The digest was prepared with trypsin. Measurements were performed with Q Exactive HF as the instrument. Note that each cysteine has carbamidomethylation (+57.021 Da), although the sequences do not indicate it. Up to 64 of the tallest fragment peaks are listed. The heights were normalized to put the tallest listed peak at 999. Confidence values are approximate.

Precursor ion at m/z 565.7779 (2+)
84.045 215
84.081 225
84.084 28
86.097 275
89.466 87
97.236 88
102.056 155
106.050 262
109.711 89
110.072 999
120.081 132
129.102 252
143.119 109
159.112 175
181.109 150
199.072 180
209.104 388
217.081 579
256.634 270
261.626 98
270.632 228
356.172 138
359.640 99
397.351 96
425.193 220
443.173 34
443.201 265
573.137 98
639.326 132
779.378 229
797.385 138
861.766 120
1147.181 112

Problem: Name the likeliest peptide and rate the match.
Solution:
1. HAFSPVASVES - almost certain

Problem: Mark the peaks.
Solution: E-H2O immonium = 84.045; E immonium = 102.056; y1 = 106.050; H immonium = 110.072; F immonium = 120.081; a2 = 181.109; b2 = 209.104; y2-H2O = 217.081; b5-H2O^2+ = 261.626; b5^2+ = 270.632; b3 = 356.172; b4-H2O = 425.193; b4 = 443.201; b6 = 639.326; b8-H2O = 779.378

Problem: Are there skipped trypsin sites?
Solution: Count: 0.